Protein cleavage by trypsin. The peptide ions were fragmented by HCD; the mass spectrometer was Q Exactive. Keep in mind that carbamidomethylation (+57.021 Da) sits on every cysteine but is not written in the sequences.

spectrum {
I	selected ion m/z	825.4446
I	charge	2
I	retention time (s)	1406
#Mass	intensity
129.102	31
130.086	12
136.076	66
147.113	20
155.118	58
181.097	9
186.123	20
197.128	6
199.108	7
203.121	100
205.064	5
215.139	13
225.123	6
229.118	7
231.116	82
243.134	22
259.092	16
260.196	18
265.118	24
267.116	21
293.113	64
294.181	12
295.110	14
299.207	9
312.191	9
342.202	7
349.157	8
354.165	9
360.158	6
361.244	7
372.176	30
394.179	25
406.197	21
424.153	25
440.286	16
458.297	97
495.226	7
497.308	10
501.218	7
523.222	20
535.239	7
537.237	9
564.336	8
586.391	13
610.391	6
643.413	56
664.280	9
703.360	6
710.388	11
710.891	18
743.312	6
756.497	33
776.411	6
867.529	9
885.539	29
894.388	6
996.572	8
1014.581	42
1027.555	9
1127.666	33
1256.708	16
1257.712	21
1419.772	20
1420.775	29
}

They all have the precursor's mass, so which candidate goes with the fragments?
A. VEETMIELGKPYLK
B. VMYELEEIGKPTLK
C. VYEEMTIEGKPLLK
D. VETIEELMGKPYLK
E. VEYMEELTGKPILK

Choice B (VMYELEEIGKPTLK). b and y ions matched in the spectrum: 3 for A, 18 for B, 2 for C, 3 for D and 8 for E.

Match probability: 99%
Fragment annotation: 129.102 y1-H2O, 130.086 y1-NH3, 136.076 Y immonium, 147.113 y1, 181.097 PT-H2O internal, 186.123 GK internal, 197.128 TL-H2O internal, 199.108 PT internal, 203.121 a2, 215.139 TL internal, 225.123 EL-H2O internal, 231.116 b2, 243.134 EL internal, 259.092 EE internal, 260.196 y2, 265.118 YE-CO internal, 267.116 MY-CO internal, 293.113 YE internal, 294.181 PTL-H2O internal, 295.110 MY internal, 299.207 IGK internal, 312.191 PTL internal, 354.165 ELE-H2O internal, 361.244 y3, 372.176 ELE internal, 394.179 b3, 406.197 YEL internal, 424.153 MYE internal, 440.286 y4-H2O, 458.297 y4, 495.226 a4, 501.218 ELEE internal, 523.222 b4, 535.239 YELE internal, 537.237 MYEL internal, 564.336 y10²⁺, 586.391 y5, 643.413 y6, 710.388 y12²⁺, 710.891 y12²⁺ iso1, 756.497 y7, 867.529 y8-H2O, 885.539 y8, 894.388 b7, 996.572 y9-H2O, 1014.581 y9, 1127.666 y10, 1256.708 y11, 1257.712 y11 iso1, 1419.772 y12, 1420.775 y12 iso1